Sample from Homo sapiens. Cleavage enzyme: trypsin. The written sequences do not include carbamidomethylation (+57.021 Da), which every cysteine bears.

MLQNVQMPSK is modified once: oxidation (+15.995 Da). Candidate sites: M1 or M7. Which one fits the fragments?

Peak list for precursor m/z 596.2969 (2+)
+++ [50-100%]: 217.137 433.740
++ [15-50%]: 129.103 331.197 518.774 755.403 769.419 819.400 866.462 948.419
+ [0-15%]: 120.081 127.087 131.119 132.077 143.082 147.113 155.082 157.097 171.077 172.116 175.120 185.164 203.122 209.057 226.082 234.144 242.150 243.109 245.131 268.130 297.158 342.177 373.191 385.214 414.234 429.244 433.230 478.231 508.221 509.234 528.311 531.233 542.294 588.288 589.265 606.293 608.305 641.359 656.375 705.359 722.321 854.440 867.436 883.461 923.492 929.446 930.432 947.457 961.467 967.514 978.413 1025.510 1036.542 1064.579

The signal assigned to y4 at 478.231, y7 at 819.400 and y8 at 947.457 is compatible with M7 and not with M1. The peptide is MLQNVQM(+15.99)PSK, with the modification on M7.

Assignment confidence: near certain
Fragment matches:
129.10 → y1-H2O
147.11 → y1
217.14 → a2
234.14 → y2
245.13 → b2
331.20 → y3
342.18 → int. QNV
373.19 → b3
414.23 → y4-CH4SO
478.23 → y4
542.29 → y5-CH4SO
588.29 → y5-H2O
589.27 → y5-NH3
606.29 → y5
641.36 → y6-CH4SO
705.36 → y6
755.40 → y7-CH4SO
819.40 → y7
883.46 → y8-CH4SO
929.45 → y8-H2O
930.43 → y8-NH3
947.46 → y8